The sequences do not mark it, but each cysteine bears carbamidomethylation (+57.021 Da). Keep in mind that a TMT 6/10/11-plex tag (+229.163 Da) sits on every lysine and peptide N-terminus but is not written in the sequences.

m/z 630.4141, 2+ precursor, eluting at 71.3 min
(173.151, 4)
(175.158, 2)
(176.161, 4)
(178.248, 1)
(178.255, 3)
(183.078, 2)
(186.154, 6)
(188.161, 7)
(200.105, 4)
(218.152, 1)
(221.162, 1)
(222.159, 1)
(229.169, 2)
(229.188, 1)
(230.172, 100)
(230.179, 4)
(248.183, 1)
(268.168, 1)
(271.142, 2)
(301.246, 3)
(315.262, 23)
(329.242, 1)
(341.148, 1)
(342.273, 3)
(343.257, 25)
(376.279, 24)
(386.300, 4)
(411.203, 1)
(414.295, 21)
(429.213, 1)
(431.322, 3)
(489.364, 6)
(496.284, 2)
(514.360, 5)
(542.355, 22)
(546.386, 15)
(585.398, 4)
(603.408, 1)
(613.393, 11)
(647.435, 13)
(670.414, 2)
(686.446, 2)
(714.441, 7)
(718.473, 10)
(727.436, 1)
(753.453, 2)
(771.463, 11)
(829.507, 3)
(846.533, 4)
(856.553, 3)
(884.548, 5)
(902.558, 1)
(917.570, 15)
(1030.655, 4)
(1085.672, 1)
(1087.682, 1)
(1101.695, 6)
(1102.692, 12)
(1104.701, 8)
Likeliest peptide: IAQATGIK
How sure: very high
Other contenders: -
Modifications: only the fixed ones | Formula: C51[13C]8H104N12[15N]2O15 | Calculated monoisotopic mass: 1258.8015 Da | Share of listed intensity explained: 78% | Protein: siroheme decarboxylase (Dhaf_3349, B8G2L7) | Location: 306-313 | Protein's organism: Desulfitobacterium hafniense | Measured neutral mass: 1258.814 Da | Residues whose order the peaks leave open: none
Labelled peaks: internal AQ at 200.105; whole tag at 230.172; internal AQA at 271.142; a(1) at 315.262; b(1) at 343.257; y(1) at 376.279; a(2) at 386.300; b(2) at 414.295; y(2) at 489.364; a(3) at 514.360; b(3) at 542.355; y(3) at 546.386; a(4) at 585.398; b(4) at 613.393; y(4) at 647.435; a(5) at 686.446; b(5) at 714.441; y(5) at 718.473; b(6)-H2O at 753.453; b(6) at 771.463; y(6)-NH3 at 829.507; y(6) at 846.533; a(7) at 856.553; b(7) at 884.548; y(7) at 917.570

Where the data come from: Material from Desulfitobacterium hafniense DCB-2 was analysed. The protein sample was treated with trypsin for digestion. MS/MS on Orbitrap Fusion Lumos, fragmentation by HCD.